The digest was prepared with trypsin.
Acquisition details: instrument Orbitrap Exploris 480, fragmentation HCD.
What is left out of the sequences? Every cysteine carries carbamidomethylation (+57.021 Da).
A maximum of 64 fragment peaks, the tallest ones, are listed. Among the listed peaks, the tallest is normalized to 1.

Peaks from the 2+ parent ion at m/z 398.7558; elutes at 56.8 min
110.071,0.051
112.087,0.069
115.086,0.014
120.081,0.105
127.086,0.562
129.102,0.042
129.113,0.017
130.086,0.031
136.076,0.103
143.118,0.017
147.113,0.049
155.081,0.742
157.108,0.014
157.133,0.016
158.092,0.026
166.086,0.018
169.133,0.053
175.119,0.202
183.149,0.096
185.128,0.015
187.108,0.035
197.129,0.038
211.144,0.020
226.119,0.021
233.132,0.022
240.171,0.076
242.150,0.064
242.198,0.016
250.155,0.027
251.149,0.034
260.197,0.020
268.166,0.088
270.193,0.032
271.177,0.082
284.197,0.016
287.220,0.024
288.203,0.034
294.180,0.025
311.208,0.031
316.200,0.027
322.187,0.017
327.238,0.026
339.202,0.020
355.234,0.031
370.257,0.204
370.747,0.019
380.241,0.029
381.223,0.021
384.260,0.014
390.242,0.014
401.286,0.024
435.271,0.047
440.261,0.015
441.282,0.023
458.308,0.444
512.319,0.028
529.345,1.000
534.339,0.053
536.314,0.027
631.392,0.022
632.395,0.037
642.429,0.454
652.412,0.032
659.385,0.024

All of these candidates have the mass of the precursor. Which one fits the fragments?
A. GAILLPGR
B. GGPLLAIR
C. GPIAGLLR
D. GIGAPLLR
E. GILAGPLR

C, GPIAGLLR.

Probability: 99%
Peak labels: 175.119 [y1]; 288.203 [y2]; 401.286 [y3]; 458.308 [y4]; 529.345 [y5]; 642.429 [y6]; 155.081 [b2]; 268.166 [b3]; 339.202 [b4]; 157.108 [y1-H2O]; 158.092 [y1-NH3]; 270.193 [y2-H2O]; 271.177 [y2-NH3]; 384.260 [y3-NH3]; 441.282 [y4-NH3]; 512.319 [y5-NH3]; 250.155 [b3-H2O]; 127.086 [a2]; 240.171 [a3]; 311.208 [a4]; 390.242 [prec-NH3 2+]; 157.133 [int. IA-CO]; 183.149 [int. PI-CO]; 185.128 [int. IA]; 211.144 [int. PI]; 242.150 [int. IAG]; 284.197 [int. GLL]; 355.234 [int. IAGL]; 112.087 [imm(R-NH3)]; 129.113 [imm(R)]